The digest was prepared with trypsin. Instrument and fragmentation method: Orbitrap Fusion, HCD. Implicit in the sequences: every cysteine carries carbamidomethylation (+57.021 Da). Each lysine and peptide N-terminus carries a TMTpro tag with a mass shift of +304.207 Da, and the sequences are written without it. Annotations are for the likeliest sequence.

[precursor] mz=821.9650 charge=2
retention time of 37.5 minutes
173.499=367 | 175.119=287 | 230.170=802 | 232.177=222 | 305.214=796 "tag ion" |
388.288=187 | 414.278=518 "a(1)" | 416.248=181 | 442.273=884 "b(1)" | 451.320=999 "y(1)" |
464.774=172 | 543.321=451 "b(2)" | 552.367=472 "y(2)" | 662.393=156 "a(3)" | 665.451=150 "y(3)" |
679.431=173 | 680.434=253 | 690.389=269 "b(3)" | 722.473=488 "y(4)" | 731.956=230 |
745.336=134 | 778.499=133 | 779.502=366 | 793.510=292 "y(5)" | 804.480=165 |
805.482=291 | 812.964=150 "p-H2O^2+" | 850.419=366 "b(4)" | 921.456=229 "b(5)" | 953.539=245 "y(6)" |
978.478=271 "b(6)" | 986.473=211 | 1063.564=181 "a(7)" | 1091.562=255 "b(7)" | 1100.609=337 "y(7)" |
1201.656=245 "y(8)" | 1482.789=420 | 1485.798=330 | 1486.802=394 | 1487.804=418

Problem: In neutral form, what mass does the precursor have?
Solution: That works out to 1641.915 Da: (m/z − 1.00728) × 2.

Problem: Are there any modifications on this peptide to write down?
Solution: None.

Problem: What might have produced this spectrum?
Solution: HTFCAGLTK
Assignment confidence: very high, 99%
Close rivals: none

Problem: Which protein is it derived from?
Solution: Haptoglobin (Hp, P06866), residues 278 to 286.